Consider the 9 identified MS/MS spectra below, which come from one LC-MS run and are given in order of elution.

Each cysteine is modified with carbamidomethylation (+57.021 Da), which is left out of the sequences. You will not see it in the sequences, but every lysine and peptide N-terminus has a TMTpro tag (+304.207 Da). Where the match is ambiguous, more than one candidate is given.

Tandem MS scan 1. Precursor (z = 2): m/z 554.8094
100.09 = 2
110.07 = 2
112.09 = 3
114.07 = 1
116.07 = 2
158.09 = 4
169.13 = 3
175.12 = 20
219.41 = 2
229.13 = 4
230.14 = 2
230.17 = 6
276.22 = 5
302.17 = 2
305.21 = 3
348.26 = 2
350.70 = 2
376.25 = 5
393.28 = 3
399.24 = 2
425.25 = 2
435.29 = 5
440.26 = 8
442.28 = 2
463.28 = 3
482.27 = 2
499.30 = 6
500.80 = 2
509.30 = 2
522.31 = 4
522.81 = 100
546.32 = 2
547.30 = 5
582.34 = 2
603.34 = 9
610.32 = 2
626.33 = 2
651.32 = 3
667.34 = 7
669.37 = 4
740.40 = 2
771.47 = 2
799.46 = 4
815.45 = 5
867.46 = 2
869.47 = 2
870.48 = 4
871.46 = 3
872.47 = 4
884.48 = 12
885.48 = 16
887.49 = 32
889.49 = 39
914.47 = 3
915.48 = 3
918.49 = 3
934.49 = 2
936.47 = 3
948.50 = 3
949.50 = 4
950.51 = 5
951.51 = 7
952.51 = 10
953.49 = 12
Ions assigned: 112.09 (Imm-R-NH3) | 158.09 (y1-NH3) | 175.12 (y1) | 229.13 (y2-NH3) | 305.21 (whole tag) | 348.26 (a1) | 376.25 (b1) | 425.25 (y4-NH3) | 435.29 (a2) | 442.28 (y4) | 463.28 (b2) | 482.27 (y5-NH3) | 499.30 (y5) | 522.81 (parent-CH4SO^2+) | 546.32 (b3-CH4SO) | 582.34 (y6-CH4SO) | 603.34 (b4-CH4SO) | 610.32 (b3) | 667.34 (b4) | 669.37 (y7-CH4SO) | 799.46 (b6-CH4SO)
Ranking:
1. ASM(+15.99)GPVAR (almost certain)
Intensity explained: 45%

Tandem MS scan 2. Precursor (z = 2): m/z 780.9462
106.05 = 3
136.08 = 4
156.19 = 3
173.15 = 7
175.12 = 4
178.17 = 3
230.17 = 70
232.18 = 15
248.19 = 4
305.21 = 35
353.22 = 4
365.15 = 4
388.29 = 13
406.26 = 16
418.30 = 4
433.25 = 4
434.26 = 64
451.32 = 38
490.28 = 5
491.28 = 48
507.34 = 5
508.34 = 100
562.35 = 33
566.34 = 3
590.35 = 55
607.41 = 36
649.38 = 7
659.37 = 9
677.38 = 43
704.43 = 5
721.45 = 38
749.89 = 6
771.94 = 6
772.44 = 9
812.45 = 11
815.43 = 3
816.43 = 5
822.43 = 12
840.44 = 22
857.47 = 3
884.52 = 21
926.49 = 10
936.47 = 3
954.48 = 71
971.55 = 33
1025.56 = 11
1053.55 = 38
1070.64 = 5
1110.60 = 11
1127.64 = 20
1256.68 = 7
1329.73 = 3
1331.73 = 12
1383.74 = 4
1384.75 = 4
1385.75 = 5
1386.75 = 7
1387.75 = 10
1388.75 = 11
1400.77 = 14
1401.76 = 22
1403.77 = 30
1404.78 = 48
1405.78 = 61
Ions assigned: 136.08 (Imm-Y) | 305.21 (whole tag) | 365.15 (internal SYN) | 406.26 (a1) | 434.26 (b1) | 451.32 (y1) | 491.28 (b2) | 508.34 (y2) | 562.35 (a3) | 590.35 (b3) | 607.41 (y3) | 649.38 (a4) | 659.37 (b4-H2O) | 677.38 (b4) | 704.43 (y4-NH3) | 721.45 (y4) | 771.94 (parent-H2O^2+) | 772.44 (parent-NH3^2+) | 812.45 (a5) | 822.43 (b5-H2O) | 840.44 (b5) | 884.52 (y5) | 926.49 (a6) | 936.47 (b6-H2O) | 954.48 (b6) | 971.55 (y6) | 1025.56 (a7) | 1053.55 (b7) | 1110.60 (y8-NH3) | 1127.64 (y8)
Ranking:
1. EGVSYNVGK (almost certain)
Intensity explained: 67%

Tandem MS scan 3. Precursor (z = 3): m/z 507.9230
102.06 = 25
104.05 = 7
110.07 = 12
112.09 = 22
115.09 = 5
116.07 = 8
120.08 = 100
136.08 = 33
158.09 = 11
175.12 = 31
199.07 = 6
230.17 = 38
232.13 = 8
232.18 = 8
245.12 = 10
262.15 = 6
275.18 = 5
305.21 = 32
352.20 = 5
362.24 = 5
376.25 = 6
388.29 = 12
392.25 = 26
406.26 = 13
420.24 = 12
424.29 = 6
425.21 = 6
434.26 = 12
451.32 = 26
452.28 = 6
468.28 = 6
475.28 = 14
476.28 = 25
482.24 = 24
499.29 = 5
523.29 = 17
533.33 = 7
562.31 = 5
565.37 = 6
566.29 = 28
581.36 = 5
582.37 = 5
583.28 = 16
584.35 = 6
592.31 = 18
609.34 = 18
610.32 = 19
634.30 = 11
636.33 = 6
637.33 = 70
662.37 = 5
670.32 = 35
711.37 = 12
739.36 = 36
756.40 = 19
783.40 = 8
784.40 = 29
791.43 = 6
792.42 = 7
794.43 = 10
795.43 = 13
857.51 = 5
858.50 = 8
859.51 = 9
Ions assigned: 102.06 (Imm-E) | 104.05 (Imm-M) | 112.09 (Imm-R-NH3) | 136.08 (Imm-Y) | 158.09 (y1-NH3) | 175.12 (y1) | 245.12 (y2-NH3) | 262.15 (y2) | 305.21 (whole tag) | 392.25 (b1) | 425.21 (y3) | 482.24 (y4) | 523.29 (b2) | 583.28 (y5) | 592.31 (b3-H2O) | 610.32 (b3) | 670.32 (y6) | 711.37 (a4) | 739.36 (b4) | 783.40 (y7)
Ranking:
1. SMSELSTGYSR (almost certain)
Intensity explained: 39%

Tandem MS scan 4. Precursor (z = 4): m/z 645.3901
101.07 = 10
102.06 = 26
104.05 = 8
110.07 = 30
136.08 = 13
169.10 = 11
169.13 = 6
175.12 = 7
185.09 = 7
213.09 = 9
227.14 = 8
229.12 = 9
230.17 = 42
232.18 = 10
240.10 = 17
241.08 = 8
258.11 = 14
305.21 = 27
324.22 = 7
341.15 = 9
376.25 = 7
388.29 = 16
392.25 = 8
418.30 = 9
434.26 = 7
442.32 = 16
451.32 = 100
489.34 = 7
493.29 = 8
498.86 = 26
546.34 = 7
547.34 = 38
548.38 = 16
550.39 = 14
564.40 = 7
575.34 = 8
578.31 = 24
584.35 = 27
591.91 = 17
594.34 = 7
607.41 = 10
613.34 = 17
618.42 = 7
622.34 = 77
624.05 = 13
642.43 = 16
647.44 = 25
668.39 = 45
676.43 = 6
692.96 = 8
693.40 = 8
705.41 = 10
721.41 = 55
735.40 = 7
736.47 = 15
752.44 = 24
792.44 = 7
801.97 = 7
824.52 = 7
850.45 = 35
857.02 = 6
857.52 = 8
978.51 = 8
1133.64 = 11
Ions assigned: 102.06 (Imm-E) | 305.21 (whole tag) | 324.22 (y3^2+) | 451.32 (y1) | 550.39 (y2) | 575.34 (b5-H2O^2+) | 584.35 (b5^2+) | 647.44 (y3) | 668.39 (b7^2+) | 752.44 (b9^2+) | 801.97 (b10^2+)
Ranking:
1. KEEATPAPAVVETPVK (highly likely)
Intensity explained: 29%

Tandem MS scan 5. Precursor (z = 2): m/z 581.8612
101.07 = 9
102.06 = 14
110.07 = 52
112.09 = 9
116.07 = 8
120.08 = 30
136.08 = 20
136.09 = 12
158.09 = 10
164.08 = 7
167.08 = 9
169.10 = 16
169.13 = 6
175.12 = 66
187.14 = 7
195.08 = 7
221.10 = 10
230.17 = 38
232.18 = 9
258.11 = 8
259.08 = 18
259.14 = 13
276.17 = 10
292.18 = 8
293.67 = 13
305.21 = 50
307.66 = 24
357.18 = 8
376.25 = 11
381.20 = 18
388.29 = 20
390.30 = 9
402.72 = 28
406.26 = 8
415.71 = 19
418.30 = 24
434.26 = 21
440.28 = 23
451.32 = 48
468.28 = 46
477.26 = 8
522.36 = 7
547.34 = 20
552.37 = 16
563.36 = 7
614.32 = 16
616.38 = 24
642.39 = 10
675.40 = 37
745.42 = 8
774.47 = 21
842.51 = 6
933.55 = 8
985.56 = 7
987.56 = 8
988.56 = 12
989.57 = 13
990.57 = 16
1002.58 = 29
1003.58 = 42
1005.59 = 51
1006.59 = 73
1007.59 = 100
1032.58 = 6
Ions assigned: 101.07 (Imm-Q) | 102.06 (Imm-E) | 112.09 (Imm-R-NH3) | 158.09 (y1-NH3) | 175.12 (y1) | 259.14 (y2-NH3) | 276.17 (y2) | 305.21 (whole tag) | 390.30 (a1) | 418.30 (b1) | 547.34 (b2) | 616.38 (y5) | 675.40 (b3) | 745.42 (y6) | 774.47 (b4)
Ranking:
1. IEQVITR (almost certain)
Intensity explained: 25%

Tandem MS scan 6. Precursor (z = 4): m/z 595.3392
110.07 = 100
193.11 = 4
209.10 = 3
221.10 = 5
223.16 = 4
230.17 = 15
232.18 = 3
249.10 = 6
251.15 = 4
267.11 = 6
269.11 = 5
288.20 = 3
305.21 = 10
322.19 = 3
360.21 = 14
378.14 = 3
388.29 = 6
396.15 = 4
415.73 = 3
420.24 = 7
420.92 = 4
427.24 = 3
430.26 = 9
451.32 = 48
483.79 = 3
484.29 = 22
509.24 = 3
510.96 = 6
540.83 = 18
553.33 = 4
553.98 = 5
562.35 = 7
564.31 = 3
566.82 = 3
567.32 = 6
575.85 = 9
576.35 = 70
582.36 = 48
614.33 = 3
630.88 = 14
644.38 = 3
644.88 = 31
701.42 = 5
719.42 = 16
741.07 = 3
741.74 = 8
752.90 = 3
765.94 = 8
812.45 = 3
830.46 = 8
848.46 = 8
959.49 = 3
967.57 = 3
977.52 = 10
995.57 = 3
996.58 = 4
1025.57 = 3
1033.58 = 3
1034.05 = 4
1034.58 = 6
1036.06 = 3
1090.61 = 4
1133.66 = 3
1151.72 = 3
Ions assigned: 110.07 (Imm-H) | 209.10 (internal AH) | 223.16 (internal HI-CO) | 249.10 (internal EH-H2O) | 251.15 (internal HI) | 267.11 (internal EH) | 269.11 (internal HM) | 305.21 (whole tag) | 322.19 (internal LAH) | 360.21 (y3^2+) | 378.14 (internal EEH-H2O) | 396.15 (internal EEH) | 415.73 (y4-H2O^2+) | 420.24 (b1) | 430.26 (b6^3+) | 451.32 (y1) | 484.29 (b3^2+) | 509.24 (internal HIEE) | 510.96 (b8^3+) | 540.83 (b4^2+) | 553.98 (b9^3+) | 576.35 (b5^2+) | 582.36 (y2) | 614.33 (y7^2+) | 644.88 (b6^2+) | 701.42 (b7^2+) | 719.42 (y3) | 765.94 (b8^2+) | 830.46 (b9^2+) | 848.46 (y4) | 959.49 (y5-H2O) | 967.57 (b3)
Ranking:
1. DKDLAHIEEHMK (almost certain)
Intensity explained: 75%

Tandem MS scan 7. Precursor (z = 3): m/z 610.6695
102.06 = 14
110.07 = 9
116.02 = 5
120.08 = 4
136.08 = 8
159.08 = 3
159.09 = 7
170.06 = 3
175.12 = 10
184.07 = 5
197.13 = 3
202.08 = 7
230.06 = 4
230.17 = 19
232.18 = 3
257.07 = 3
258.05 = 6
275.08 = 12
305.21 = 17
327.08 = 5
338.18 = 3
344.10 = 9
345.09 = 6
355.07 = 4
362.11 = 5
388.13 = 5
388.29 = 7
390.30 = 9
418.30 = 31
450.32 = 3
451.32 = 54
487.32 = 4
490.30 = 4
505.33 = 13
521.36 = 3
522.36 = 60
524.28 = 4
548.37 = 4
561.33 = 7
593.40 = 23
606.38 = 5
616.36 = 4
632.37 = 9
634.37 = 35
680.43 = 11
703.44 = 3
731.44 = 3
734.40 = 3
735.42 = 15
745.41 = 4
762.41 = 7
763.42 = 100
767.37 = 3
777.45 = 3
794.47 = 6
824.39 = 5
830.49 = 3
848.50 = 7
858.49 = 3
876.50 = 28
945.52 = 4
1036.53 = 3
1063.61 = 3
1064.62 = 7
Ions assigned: 102.06 (Imm-E) | 159.08 (internal SA) | 184.07 (internal NS-H2O) | 202.08 (internal NS) | 275.08 (internal CN) | 305.21 (whole tag) | 344.10 (internal CNS-H2O) | 362.11 (internal CNS) | 390.30 (a1) | 418.30 (b1) | 451.32 (y1) | 487.32 (b2-H2O) | 505.33 (b2) | 522.36 (y2) | 593.40 (y3) | 606.38 (a3) | 616.36 (b3-H2O) | 634.37 (b3) | 680.43 (y4) | 735.42 (a4) | 745.41 (b4-H2O) | 763.42 (b4) | 777.45 (y5-NH3) | 794.47 (y5) | 848.50 (a5) | 858.49 (b5-H2O) | 876.50 (b5) | 1036.53 (b6)
Ranking:
1. ISEEICNSAAK (almost certain)
Intensity explained: 72%

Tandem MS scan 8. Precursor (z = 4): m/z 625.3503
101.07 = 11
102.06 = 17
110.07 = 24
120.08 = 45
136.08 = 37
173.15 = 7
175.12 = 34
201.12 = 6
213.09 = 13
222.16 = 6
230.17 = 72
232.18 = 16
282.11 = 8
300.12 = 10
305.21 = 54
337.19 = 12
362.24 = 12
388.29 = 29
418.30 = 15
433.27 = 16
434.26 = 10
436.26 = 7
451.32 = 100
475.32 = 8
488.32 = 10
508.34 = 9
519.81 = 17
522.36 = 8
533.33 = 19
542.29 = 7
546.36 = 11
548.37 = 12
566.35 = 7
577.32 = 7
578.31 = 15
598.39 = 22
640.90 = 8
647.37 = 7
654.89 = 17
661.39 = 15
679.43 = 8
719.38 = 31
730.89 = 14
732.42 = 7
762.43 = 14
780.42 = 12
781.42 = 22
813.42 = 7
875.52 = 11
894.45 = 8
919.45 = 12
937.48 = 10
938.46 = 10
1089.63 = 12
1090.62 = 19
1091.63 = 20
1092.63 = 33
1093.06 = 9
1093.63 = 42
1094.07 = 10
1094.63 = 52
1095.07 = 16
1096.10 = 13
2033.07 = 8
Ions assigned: 102.06 (Imm-E) | 120.08 (Imm-F) | 136.08 (Imm-Y) | 305.21 (whole tag) | 362.24 (b1) | 451.32 (y1) | 519.81 (b4^2+) | 542.29 (b9^3+) | 577.32 (b5^2+) | 598.39 (y2) | 730.89 (y9^2+) | 894.45 (b10^2+)
Ranking:
1. GKEDDRGEEYLFK (almost certain)
Intensity explained: 29%
Probably co-isolated: GIASELVTR (2+, m/z 625.38): 175.12 (y1) | 475.32 (b2) | 488.32 (y4) | 546.36 (b3) | 762.43 (b5) | 875.52 (b6)

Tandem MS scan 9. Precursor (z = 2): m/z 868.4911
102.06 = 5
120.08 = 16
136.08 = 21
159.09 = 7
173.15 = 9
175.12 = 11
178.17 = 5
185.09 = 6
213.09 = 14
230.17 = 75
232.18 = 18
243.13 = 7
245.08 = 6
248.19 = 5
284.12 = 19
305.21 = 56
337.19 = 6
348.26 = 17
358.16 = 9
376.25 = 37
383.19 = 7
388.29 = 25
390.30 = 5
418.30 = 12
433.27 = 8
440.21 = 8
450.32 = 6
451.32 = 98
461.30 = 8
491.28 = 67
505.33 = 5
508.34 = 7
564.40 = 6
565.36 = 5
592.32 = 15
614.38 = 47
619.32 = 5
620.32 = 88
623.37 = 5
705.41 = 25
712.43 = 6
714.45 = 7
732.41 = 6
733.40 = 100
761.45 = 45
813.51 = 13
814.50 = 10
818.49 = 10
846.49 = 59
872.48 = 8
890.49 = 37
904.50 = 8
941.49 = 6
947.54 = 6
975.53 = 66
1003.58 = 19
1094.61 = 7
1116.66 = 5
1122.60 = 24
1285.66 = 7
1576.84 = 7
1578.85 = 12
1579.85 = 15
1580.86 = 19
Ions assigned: 102.06 (Imm-E) | 120.08 (Imm-F) | 136.08 (Imm-Y) | 243.13 (internal EL) | 245.08 (internal DE) | 305.21 (whole tag) | 348.26 (a1) | 358.16 (internal DEL) | 376.25 (b1) | 451.32 (y1) | 491.28 (b2) | 592.32 (a3) | 614.38 (y2) | 620.32 (b3) | 705.41 (a4) | 733.40 (b4) | 761.45 (y3) | 818.49 (a5) | 846.49 (b5) | 872.48 (y4-H2O) | 890.49 (y4) | 947.54 (a6) | 975.53 (b6) | 1003.58 (y5) | 1094.61 (a7) | 1116.66 (y6) | 1122.60 (b7) | 1285.66 (b8)
Ranking:
1. ADELIEFYK (almost certain)
Intensity explained: 70%

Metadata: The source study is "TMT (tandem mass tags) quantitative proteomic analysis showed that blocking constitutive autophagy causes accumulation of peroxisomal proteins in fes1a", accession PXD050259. The sample derives from Arabidopsis thaliana. Experimental condition: material: seedlings; medium: MS solid medium. The sample was digested using trypsin. The fragmentation method was HCD, and the measurements were made on Q Exactive HF.